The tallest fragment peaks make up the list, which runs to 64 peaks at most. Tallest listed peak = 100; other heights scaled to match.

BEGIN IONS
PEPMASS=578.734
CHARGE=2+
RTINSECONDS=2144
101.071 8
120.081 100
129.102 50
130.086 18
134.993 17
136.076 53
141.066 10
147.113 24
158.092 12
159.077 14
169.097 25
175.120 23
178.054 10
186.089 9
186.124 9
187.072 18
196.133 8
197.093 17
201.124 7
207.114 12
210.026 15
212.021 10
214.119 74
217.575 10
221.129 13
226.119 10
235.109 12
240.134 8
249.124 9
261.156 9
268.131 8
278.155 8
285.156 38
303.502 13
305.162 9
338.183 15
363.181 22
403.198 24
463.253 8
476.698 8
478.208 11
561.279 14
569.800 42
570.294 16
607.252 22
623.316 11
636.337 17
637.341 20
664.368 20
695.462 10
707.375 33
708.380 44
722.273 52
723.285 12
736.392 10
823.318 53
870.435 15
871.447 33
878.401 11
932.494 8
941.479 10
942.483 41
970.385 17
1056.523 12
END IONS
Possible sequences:
1. ADFTDEDGMR (0.99)
Modified residues: none | Chemical formula: C46H69N13O20S | Calculated mass: 1155.4503 Da | Backbone bonds with an ion: 7 of 9 | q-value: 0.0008 | Neutral mass: 1155.453 Da | Residues whose order the peaks leave open: A1-D2, G8-M9
Annotation: 120.081 F immonium, 158.092 y1-NH3, 159.077 a2, 175.120 y1, 187.072 b2, 363.181 y3, 476.698 y8-H2O(2+), 478.208 y4, 607.252 y5, 722.273 y6, 823.318 y7, 970.385 y8

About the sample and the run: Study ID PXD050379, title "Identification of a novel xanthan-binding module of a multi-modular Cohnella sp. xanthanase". The sample originates from Cohnella sp. Sample conditions: strain: 56 VKM B-36720; genome: JAZDQE000000000; material: culture supernatant (secretome); extract: in-gel tryptic digest. Cleaved with trypsin. The instrument was Q Exactive HF, and the fragmentation method was HCD.